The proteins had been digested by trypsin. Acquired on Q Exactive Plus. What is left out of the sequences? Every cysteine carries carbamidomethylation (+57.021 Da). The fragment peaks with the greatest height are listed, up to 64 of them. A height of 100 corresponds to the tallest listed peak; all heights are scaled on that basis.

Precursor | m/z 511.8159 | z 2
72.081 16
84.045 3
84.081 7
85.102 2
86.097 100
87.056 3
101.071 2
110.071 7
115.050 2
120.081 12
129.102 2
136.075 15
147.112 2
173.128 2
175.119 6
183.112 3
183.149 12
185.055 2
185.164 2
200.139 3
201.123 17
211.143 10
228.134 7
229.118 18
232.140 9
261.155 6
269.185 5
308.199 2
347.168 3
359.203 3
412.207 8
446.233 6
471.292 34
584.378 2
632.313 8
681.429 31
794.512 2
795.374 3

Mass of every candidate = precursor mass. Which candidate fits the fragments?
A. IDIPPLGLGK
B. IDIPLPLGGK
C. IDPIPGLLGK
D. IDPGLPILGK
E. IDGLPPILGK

Choose B, IDIPLPLGGK. A count of matched b and y ions gives 5 for A, 7 for B, 4 for C, 3 for D and 3 for E.

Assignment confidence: near certain
Peak labels:
| m/z | ion |
|---|---|
| 84.08 | imm K-NH3 |
| 86.10 | imm L/I |
| 87.06 | internal-GG-CO |
| 115.05 | internal-GG |
| 129.10 | y1-H2O |
| 147.11 | y1 |
| 183.15 | internal-IP-CO |
| 201.12 | a2 |
| 211.14 | internal-IP |
| 228.13 | internal-LGG |
| 229.12 | b2 |
| 261.16 | y3 |
| 308.20 | internal-PLP |
| 471.29 | y5 |
| 584.38 | y6 |
| 681.43 | y7 |
| 794.51 | y8 |